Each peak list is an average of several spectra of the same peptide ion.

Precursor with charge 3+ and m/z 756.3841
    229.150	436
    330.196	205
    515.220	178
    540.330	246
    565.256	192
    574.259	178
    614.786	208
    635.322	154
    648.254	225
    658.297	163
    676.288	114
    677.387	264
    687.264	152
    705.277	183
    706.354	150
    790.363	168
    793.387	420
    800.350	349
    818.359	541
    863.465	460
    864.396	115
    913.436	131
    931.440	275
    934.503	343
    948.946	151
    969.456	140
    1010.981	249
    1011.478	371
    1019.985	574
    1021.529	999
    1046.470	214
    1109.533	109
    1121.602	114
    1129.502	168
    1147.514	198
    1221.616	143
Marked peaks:
* 229.150 = y2 +PL
* 330.196 = y3 +T
* 540.330 = y5 +PI
* 677.387 = y6 +H
* 863.465 = y7 +W
* 934.503 = y8 +A
* 1021.529 = y9 +S
* 648.254 = b7
* 705.277 = b8 +G
* 818.359 = b9 +I
* 931.440 = b10 +I
* 1046.470 = b11 +D
* 1147.514 = b12 +T
* 864.396 = b17^2+
* 969.456 = b19^2+ +PI
* 1019.985 = b20^2+ +T
* 515.220 = b6-H2O
* 687.264 = b8-H2O
* 800.350 = b9-H2O
* 913.436 = b10-H2O
* 1129.502 = b12-H2O
* 1010.981 = b20-H2O^2+
* 790.363 = a9
* 1011.478 = b20-H2O^2+ isotope
First choice: AATGTMDGIIDTVSAWHPITPL [0.99]
Mods: none
Formula: C101H159N25O32S
Order not fixed by the main ion series: A1-D7, P18-I19, P21-L22

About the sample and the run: Sampled organism(s): Zea mays. The data were collected using CID fragmentation.